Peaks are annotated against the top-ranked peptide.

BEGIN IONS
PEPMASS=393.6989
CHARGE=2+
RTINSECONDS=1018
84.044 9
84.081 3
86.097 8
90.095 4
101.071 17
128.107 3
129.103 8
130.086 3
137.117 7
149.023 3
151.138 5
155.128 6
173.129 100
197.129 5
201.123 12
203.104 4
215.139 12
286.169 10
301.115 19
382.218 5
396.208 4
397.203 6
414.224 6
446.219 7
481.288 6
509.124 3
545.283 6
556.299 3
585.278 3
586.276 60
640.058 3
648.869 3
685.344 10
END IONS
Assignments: 173.129 is a2 | 586.276 is y5 | 301.115 is internal GDQ | 101.071 is immonium Q | 201.123 is b2 | 685.344 is y6 | 286.169 is y2 | 84.044 is immonium Q-NH3 | 137.117 is y1-H2O | 397.203 is y3-NH3 | 414.224 is y3 | 155.128 is y1
Proposed sequence: TVGDQMK[Label:13C(6)15N(2)] (0.99)
Mods: a heavy SILAC label on K7
Chemical formula: C25[13C]6H55N7[15N]2O12S
Mass error: -0.1 ppm
Explained intensity: 72%
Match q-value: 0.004
Protein match: Pre-mRNA-processing factor 6 (PRPF6, O94906)
Protein's organism: Homo sapiens

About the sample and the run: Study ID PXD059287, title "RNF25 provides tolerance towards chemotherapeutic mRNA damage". Biological source: Homo sapiens. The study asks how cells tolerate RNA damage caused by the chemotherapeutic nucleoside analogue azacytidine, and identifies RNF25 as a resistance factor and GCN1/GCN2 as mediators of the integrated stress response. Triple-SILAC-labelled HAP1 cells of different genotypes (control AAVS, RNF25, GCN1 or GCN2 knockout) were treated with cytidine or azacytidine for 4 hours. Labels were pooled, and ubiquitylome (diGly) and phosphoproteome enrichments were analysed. SILAC HAP1 lysates (RIPA, 500 mM NaCl, sonication) pooled 1:1:1, acetone precipitated, trypsin digested; diGly antibody or TiO2 enrichment, SCX fractionation, StageTips; nanoLC C18 55 cm, DDA top15 HCD on Orbitrap. Sample details: strain: HAP1; material: cells; dose: 5 µM; time: 4 hours; extract: diGly (ubiquitin remnant) peptide enrichment. The peptides result from digestion with trypsin. Fragmentation: HCD; instrument: Q Exactive Plus.